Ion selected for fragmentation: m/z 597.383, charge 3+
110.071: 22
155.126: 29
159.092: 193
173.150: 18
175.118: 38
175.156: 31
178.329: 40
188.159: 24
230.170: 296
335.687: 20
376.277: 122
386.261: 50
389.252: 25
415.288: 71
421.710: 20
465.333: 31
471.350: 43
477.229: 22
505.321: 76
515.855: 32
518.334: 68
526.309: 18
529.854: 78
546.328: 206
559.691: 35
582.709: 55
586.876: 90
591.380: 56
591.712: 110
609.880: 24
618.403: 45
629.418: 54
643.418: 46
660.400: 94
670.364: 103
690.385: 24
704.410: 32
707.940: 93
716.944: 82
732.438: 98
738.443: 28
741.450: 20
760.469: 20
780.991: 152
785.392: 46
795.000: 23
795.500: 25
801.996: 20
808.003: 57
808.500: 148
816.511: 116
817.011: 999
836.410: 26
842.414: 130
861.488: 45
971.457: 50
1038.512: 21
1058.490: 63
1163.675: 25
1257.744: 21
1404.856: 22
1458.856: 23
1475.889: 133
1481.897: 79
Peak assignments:
y1	376.28
y2	505.32
y3	618.40
y5	861.49
y6^2+	609.88
y7^2+	660.40
y8^3+	559.69
b2	471.35
b4^2+	465.33
b5^2+	529.85
b6^2+	586.88
b7^2+	643.42
b8^2+	707.94
p-H2O^3+	591.38
p-NH3^3+	591.71
tag ion	230.17
Ranking:
#1 LK[TMT6plex]TK[TMT6plex]ENLEK[TMT6plex] 99%
PTMs: a TMT 6/10/11-plex tag on K2, a TMT 6/10/11-plex tag on K4 and a TMT 6/10/11-plex tag on K9 | Theoretical neutral mass: 1789.1282 Da | Intensity explained: 26% | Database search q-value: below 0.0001 | Protein: Caveolae-associated protein 1 (CAVIN1, Q6NZI2) | Position in protein: 257-265 | Taxon: Homo sapiens | Measured neutral mass: 1789.127 Da | Stretches of unproven order: none

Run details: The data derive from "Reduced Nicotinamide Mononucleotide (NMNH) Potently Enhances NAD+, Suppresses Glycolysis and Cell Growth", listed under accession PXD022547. Biological source: Homo sapiens. The sample: material: cultured cells. Digest: trypsin. Mass spectrometer Orbitrap Fusion Lumos, fragmentation HCD.